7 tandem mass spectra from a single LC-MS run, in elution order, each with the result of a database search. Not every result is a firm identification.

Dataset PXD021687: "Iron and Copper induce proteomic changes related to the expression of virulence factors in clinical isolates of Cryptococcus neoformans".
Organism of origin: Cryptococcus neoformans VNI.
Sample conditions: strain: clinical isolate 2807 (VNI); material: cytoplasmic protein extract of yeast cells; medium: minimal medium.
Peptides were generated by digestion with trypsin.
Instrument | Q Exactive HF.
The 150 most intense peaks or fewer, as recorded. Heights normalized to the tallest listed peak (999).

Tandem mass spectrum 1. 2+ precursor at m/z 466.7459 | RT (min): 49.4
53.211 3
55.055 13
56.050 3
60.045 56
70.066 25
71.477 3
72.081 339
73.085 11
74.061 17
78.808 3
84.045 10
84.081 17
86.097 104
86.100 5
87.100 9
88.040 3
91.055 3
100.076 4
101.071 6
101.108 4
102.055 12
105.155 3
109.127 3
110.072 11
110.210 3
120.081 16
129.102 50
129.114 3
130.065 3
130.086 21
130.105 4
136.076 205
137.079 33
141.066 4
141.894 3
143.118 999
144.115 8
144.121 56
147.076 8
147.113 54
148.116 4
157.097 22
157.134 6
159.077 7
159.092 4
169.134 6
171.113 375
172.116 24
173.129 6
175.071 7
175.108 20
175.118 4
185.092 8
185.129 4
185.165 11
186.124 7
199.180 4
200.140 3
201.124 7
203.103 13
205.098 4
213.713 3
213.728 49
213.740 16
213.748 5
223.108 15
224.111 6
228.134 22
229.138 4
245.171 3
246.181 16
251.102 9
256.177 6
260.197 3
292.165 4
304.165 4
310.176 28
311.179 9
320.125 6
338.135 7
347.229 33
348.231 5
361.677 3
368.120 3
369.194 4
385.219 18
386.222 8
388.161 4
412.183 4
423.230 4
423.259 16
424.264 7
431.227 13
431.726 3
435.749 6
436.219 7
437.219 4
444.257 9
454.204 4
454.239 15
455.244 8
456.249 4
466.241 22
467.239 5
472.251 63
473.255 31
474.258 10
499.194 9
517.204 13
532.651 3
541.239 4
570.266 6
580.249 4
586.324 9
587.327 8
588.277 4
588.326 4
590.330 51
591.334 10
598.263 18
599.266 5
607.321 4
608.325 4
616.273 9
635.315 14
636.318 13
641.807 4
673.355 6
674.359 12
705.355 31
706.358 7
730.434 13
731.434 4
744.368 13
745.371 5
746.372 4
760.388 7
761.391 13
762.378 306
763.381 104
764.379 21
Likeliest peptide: unassigned

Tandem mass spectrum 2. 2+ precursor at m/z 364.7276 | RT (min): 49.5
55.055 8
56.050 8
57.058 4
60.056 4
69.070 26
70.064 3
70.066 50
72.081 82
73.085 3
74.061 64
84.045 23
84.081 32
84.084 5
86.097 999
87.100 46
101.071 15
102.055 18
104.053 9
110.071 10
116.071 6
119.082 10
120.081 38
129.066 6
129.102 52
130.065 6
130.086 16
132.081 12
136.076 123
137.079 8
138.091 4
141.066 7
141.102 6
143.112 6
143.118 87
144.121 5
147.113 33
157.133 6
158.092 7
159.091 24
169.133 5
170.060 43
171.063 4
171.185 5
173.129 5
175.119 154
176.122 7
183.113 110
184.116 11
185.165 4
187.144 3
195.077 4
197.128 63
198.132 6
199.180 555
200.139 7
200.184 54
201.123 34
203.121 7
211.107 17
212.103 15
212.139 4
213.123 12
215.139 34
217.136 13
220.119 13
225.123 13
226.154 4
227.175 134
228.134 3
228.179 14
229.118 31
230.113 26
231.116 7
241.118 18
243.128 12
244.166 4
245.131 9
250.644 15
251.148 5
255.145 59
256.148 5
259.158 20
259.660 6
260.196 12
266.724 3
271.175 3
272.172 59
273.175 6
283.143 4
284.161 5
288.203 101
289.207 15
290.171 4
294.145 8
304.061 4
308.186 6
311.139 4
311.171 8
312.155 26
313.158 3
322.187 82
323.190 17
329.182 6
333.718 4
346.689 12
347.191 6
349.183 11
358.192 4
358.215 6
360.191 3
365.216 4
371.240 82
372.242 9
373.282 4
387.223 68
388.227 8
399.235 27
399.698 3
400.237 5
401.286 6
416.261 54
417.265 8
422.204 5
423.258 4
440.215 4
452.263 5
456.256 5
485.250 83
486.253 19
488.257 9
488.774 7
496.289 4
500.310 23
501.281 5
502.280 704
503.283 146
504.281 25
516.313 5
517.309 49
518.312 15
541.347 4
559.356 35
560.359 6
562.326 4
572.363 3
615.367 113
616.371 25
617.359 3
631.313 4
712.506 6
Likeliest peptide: unidentified

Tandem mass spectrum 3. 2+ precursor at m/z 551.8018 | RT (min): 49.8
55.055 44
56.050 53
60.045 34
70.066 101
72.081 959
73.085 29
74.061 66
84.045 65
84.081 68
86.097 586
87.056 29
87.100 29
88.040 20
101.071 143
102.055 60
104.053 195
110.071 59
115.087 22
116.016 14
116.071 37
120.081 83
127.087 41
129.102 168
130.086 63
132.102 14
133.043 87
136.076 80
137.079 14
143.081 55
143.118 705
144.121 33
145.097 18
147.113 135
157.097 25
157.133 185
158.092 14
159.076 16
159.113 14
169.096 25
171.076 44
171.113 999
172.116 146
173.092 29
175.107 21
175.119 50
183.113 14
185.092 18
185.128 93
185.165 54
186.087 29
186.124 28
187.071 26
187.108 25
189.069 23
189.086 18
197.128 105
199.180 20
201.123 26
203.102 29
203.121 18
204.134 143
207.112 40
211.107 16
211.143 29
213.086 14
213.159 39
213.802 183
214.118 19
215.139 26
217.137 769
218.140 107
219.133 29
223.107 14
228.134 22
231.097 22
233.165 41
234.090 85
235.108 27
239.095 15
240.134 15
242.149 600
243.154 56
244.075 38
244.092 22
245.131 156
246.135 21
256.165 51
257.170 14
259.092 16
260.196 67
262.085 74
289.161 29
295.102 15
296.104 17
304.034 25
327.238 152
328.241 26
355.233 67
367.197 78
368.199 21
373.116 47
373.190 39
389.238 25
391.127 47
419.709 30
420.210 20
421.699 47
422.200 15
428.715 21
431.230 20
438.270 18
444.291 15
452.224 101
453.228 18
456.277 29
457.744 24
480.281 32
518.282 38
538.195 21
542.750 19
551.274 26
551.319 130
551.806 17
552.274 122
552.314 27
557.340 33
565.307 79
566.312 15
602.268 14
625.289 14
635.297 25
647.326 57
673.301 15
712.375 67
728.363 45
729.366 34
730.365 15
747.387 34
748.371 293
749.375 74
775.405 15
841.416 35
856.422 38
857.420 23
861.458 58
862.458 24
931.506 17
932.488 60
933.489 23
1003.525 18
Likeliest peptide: no confident match
A peptide near this m/z would explain some peaks: MIQTM[Oxidation]LYGK, 2+, precursor 550.78. Ions: y1 = 147.11, y2 = 204.13, b2 = 245.13, y3 = 367.20, b3 = 373.19, y4 = 480.28, y6 = 728.36, y7 = 856.42

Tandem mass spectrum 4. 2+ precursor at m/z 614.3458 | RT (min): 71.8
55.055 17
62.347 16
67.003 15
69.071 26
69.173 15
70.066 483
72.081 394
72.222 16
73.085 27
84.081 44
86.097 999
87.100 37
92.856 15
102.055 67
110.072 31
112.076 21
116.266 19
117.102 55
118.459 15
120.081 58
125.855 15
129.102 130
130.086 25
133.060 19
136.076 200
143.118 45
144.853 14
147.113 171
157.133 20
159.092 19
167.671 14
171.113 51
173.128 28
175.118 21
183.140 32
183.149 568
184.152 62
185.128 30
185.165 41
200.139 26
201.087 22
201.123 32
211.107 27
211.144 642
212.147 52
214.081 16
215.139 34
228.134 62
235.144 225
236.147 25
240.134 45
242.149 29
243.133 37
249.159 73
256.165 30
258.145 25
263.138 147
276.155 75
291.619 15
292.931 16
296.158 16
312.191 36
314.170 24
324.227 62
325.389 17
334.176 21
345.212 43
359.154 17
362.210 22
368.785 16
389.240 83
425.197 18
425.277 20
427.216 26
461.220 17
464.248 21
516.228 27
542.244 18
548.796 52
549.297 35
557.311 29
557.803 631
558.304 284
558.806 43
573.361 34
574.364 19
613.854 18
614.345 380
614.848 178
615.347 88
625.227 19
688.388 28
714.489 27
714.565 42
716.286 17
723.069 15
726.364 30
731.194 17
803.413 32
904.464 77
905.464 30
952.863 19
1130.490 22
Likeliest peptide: unknown

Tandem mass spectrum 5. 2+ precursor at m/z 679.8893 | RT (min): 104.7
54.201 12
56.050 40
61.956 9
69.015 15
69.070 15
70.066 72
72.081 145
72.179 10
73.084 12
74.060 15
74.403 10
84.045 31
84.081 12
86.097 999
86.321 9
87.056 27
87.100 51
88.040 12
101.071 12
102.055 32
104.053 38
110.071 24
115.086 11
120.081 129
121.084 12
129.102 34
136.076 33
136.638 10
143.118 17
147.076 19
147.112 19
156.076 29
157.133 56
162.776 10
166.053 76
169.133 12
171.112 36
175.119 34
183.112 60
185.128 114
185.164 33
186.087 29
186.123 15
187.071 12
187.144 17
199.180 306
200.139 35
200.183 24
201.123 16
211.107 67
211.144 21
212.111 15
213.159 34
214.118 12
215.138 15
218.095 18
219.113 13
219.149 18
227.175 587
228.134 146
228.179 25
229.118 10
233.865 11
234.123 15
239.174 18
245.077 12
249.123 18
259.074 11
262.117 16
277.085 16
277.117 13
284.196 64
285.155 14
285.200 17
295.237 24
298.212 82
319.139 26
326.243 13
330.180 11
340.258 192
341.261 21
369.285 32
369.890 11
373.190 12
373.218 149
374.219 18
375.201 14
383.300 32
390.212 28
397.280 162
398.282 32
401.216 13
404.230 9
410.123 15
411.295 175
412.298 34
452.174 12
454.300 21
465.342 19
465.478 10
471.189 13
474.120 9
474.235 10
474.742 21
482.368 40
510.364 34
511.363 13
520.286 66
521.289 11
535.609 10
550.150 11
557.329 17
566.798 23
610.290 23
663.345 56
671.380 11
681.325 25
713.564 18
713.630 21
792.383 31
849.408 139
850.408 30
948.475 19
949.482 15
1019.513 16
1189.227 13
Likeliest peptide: no reliable match

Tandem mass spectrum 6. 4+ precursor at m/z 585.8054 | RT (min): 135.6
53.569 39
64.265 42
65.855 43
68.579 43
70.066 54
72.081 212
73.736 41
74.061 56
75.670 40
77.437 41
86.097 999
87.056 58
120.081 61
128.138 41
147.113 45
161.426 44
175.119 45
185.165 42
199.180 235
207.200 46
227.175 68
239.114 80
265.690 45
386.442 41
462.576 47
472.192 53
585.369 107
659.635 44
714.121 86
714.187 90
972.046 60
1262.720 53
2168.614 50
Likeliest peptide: unknown

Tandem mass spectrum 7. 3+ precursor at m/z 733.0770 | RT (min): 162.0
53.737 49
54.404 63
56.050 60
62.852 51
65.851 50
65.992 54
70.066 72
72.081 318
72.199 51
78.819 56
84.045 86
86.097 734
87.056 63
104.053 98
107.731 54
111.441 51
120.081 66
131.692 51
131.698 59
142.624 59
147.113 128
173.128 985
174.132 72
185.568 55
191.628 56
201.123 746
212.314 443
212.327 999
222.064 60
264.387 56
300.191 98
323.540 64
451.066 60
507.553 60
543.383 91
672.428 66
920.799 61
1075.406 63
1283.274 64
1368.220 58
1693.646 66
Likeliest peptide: none found